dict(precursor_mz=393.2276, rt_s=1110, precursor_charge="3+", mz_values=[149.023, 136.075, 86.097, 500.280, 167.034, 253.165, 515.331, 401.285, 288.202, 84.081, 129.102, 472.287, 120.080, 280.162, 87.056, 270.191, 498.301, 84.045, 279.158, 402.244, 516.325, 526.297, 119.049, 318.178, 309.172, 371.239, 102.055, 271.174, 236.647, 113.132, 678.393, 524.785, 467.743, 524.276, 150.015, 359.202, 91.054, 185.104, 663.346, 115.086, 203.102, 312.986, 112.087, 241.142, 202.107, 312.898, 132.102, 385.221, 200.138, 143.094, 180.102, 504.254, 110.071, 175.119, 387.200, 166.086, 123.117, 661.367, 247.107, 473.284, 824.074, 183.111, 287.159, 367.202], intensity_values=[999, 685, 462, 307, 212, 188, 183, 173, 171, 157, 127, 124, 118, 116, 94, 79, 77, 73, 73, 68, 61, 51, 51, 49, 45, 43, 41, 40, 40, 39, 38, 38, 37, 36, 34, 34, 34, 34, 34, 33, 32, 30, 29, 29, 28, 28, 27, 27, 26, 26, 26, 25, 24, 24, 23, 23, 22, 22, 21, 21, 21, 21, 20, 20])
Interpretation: IRTEYNLRL (prob. 0.99)
PTMs: none
Molecular formula: C52H88N16O15
Calculated monoisotopic mass: 1176.6615 Da
Precursor error: -0.5 ppm
Matched intensity: 50%
Backbone bonds with an ion: 7 of 8
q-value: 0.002
Protein match: Plectin (PLEC, Q15149)
Position in protein: 621-629
Neutral mass: 1176.661 Da
What each peak is: 136.08 imm(Y); 86.10 imm(L/I); 500.28 b4; 253.17 b2-NH3; 515.33 y4; 401.29 y3; 288.20 y2; 472.29 a4; 87.06 imm(N); 270.19 b2; 498.30 y4-NH3; 84.05 imm(E-H2O); 371.24 b3; 102.06 imm(E); 271.17 y2-NH3; 678.39 y5; 524.28 y8-NH3++; 663.35 b5; 112.09 imm(R-NH3); 132.10 y1; 387.20 internal RTE; 661.37 y5-NH3

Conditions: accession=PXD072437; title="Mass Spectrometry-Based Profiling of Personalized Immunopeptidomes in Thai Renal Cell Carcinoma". The sample originates from Homo sapiens. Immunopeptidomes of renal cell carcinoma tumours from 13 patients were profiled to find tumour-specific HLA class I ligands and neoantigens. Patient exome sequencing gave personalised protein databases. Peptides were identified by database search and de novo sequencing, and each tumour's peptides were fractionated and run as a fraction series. Sample conditions: material: kidney tumour tissue; clinical group: renal cell carcinoma; extract: HLA class I immunopeptides (W6/32 immunoprecipitation); fraction: 4. No protease digestion was performed before the peptides were measured. Note that the instrument was Q Exactive HF.